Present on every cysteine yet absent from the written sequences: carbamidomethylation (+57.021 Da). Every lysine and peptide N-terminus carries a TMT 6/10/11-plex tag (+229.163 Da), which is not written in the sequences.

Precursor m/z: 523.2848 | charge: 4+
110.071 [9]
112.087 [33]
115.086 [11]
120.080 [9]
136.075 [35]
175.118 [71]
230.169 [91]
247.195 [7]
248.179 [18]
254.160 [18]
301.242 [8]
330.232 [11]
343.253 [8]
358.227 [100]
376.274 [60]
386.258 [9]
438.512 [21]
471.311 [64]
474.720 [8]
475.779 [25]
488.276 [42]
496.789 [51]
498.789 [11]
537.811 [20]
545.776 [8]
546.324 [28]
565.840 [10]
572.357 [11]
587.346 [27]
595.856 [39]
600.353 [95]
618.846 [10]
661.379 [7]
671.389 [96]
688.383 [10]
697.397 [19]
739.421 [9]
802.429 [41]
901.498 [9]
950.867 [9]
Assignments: 112.087 = Imm-R-17; 175.118 = y1; 230.169 = intact tag; 254.160 = internal PR; 330.232 = a1; 358.227 = b1; 471.311 = b2; 496.789 = y8-98^2+; 498.789 = prec-98^4+; 545.776 = y8^2+; 546.324 = y9-98^2+; 572.357 = a3; 595.856 = y10-98^2+; 600.353 = b3; 618.846 = b9-17^2+; 661.379 = y11-98^2+; 671.389 = b4; 739.421 = y6-98; 802.429 = b5; 901.498 = b6
Peptide call: QLEAMVVPRPIS[+79.9663]RER, almost certain, 99%
Modified residues: phosphorylation on S12
Chemical formula: C84[13C]4H154N26[15N]O27PS
Calculated mass: 2089.1070 Da
Error: +1.5 ppm
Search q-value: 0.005
From protein: Uncharacterized protein (CHLRE_04g217914v5, A0A2K3DTF4)
Location: 1182-1196
Observed mass: 2089.110 Da
Residues the ladder does not order: P8-E14

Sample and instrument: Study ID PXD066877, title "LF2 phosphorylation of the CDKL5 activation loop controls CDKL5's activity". Sample source (organism): Chlamydomonas reinhardtii. Recorded for this sample: method: TMT 6-plex, Q Exactive Plus. The peptides result from digestion with trypsin. The technique used to fragment the peptides was HCD.